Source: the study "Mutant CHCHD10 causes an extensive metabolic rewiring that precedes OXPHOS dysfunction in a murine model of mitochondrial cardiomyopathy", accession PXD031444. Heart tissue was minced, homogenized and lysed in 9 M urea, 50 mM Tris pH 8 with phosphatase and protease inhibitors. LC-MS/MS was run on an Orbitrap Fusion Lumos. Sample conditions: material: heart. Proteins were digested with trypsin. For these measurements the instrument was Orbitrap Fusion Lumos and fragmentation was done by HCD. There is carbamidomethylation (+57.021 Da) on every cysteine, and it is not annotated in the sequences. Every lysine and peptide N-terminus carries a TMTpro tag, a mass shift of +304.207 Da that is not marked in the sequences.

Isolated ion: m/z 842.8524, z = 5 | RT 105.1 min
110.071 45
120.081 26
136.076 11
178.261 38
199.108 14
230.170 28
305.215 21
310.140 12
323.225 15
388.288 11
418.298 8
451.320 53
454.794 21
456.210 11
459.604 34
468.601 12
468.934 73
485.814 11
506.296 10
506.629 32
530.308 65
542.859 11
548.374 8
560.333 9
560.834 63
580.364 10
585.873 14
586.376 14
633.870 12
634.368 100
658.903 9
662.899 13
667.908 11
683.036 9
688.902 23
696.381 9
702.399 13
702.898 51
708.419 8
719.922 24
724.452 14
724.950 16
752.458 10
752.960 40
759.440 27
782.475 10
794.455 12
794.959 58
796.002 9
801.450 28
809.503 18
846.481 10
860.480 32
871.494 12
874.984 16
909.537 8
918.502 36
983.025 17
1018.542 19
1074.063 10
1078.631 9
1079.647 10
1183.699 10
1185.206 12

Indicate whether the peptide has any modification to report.
Nope.

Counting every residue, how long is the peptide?
It contains 28 residues.

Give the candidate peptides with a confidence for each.
#1 GNKPDFHLAMPTEQAESFYNSFLEQLRK | 0.99

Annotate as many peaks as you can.
110.071 imm(H), 120.081 imm(F), 136.076 imm(Y), 199.108 PT internal, 305.215 cleaved tag, 451.320 y(1), 454.794 b(3)^2, 456.210 PTEQ internal, 468.934 b(7)^3, 506.629 b(8)^3, 530.308 b(9)^3, 560.834 b(5)^2, 634.368 b(6)^2, 662.899 y(8)^2, 683.036 b(13)^3, 702.898 b(7)^2, 719.922 y(9)^2, 759.440 b(8)^2, 794.959 b(9)^2, 801.450 y(10)^2, 860.480 b(10)^2, 874.984 y(11)^2, 918.502 y(12)^2, 983.025 y(13)^2, 1018.542 y(14)^2, 1074.063 y(15)-NH3^2